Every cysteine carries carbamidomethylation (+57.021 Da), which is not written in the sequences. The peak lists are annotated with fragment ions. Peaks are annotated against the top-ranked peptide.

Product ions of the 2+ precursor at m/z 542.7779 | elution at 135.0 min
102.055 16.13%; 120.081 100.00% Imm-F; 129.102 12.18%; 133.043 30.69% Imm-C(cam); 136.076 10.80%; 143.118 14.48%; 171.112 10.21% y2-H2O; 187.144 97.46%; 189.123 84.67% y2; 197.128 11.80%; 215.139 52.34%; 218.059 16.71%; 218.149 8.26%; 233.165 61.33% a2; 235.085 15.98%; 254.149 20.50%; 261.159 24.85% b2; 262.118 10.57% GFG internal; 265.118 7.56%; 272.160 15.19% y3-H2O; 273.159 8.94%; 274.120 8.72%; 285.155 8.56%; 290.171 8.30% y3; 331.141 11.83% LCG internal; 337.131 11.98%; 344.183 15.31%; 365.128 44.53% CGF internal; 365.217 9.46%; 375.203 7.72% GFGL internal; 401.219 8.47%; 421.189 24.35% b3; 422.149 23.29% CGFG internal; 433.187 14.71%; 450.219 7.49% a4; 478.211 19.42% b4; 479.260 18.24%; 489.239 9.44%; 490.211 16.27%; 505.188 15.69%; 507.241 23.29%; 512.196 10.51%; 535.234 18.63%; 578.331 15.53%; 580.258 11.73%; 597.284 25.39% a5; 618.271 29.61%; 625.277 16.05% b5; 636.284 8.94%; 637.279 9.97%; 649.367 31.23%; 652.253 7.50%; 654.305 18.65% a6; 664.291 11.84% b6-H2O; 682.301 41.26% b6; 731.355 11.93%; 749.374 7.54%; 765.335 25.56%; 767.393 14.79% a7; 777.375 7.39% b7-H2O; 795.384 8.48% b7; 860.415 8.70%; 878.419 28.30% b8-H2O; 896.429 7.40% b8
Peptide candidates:
#1 FLCGFGLTIG 0.99
Mods: only the fixed ones | Calculated mass: 1083.5423 Da | Precursor mass error: -1.0 ppm | Bond coverage: 7 of 9 | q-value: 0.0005 | Source protein: Mitochondrial import receptor subunit TOM40 homolog (Tomm40, Q9QYA2) | Order not shown by the fragments: F1-L2, I9-G10

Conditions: The biological material was derived from Mus musculus. Recorded for this sample: genotype: wild type; material: heart; extract: integral membrane fraction (carbonate-extracted); time: adult. Proteins were cut into peptides with trypsin.